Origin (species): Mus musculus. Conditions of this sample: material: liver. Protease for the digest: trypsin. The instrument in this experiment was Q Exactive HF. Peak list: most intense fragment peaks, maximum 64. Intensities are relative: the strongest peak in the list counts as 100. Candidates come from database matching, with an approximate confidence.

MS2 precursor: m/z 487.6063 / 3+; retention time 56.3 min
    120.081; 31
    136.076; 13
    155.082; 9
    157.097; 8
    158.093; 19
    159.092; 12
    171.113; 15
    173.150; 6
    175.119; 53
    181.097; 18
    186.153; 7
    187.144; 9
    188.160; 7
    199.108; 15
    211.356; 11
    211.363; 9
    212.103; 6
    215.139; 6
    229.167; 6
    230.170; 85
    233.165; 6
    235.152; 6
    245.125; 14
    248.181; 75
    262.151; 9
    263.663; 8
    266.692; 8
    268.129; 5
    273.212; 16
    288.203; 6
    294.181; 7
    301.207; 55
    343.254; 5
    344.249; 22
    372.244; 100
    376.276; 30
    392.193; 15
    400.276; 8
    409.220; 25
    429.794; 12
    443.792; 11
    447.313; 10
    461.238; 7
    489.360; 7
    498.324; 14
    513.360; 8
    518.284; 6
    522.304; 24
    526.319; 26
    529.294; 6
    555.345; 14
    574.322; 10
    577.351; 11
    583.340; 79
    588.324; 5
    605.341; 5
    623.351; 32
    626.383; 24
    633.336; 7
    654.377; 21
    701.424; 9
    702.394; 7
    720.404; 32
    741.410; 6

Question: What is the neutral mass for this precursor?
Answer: Computed: 1459.797 Da. Method: (m/z − 1.00728) × 3.

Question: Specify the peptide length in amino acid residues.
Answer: Its length is 13 residues.

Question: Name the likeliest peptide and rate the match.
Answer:
  (tmt)-AAPGGASPTIFSR (prob. 99%)

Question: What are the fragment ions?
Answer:
120.081: F immonium
155.082: int PG
158.093: y1-NH3
171.113: int PT-CO
175.119: y1
181.097: int PT-H2O
187.144: int TI-CO
199.108: int PT
212.103: int PGG
215.139: int TI
230.170: intact tag
245.125: y2-NH3
262.151: y2
273.212: a1
301.207: b1
344.249: a2
372.244: b2
392.193: y3-NH3
409.220: y3
498.324: a4
522.304: y4
526.319: b4
555.345: a5
583.340: b5
605.341: y5-H2O
623.351: y5
626.383: a6
654.377: b6
702.394: y6-H2O
720.404: y6
741.410: b7

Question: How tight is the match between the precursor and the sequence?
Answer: Referenced to the computed m/z of 487.6068, the error is -1.1 ppm.

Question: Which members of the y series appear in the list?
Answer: y1, y2, y3, y4, y5 and y6.

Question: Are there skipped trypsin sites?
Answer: It has none.